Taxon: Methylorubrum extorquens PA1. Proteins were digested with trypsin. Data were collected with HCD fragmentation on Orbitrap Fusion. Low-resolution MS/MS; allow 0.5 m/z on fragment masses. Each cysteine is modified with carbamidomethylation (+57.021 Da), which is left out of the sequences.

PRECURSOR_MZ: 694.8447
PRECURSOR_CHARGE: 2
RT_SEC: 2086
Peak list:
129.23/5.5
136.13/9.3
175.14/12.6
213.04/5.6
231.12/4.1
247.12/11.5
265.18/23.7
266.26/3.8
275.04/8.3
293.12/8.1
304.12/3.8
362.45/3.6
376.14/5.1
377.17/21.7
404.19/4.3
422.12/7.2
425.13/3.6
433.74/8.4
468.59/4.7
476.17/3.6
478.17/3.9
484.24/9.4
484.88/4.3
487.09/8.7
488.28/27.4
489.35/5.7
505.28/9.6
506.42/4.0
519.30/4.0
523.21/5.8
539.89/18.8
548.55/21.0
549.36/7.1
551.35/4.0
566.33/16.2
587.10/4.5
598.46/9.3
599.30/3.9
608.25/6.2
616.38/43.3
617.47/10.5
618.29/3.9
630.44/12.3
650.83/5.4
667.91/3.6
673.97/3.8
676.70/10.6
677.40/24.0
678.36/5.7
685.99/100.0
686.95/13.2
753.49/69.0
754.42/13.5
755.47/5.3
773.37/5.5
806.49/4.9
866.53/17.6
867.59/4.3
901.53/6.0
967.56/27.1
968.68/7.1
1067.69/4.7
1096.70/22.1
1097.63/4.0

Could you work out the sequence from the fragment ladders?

The precursor's neutral mass is 1387.675 Da, given m/z 694.8447 and charge 2+.

y ions: C-terminus first, starting mass water plus a proton (19.018):
y1 175.14: +156.12 = R
y2 304.12: +128.98 = E
y4 488.28: +184.16 = a mass that would fit A + L/I, or P + S
y5 616.38: +128.10 = K/Q
y6 753.49: +137.11 = H
y7 866.53: +113.04 = L/I
y8 967.56: +101.03 = T
y9 1096.70: +129.14 = E
From the end of the y ladder to the whole peptide (MH+): 291.98 = a mass that would fit E + Y

b-ion series, N-terminus onward, starting at 1.007 (a proton):
b2 293.12: +292.11 = a mass that would fit E + Y
b3 422.12: +129.00 = E
b4 523.21: +101.09 = T
b6 773.37: +250.16 = a mass that would fit H + L/I, or S + Y
b7 901.53: +128.16 = K/Q

So far the sequence reads <292.11>ETLH(K/Q)<184.16>ER, with masses in place of the unread parts. I and L are not distinguished.

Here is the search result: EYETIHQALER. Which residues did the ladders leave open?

292.11 = EY (calculated 292.106)
184.16 = AL (calculated 184.121)
The peptide's calculated mass is 1387.673 Da.

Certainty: confident
Annotation: imm(Y) = 136.13; y1 = 175.14; a2 = 265.18; b2-H2O = 275.04; b2 = 293.12; y2 = 304.12; y6 2+ = 377.17; b3-H2O = 404.19; b3 = 422.12; y7 2+ = 433.74; y8 2+ = 484.24; y4 = 488.28; y4 isotope = 489.35; b4-H2O = 505.28; b4-H2O isotope = 506.42; b4 = 523.21; y9-H2O 2+ = 539.89; y5-H2O = 598.46; y5 = 616.38; y5 isotope = 617.47; y10 2+ = 630.44; p-H2O 2+ = 685.99; y6 = 753.49; y6 isotope = 754.42; b6 = 773.37; y7 = 866.53; y7 isotope = 867.59; b7 = 901.53; y8 = 967.56; y8 isotope = 968.68; b9-H2O = 1067.69; y9 = 1096.70; y9 isotope = 1097.63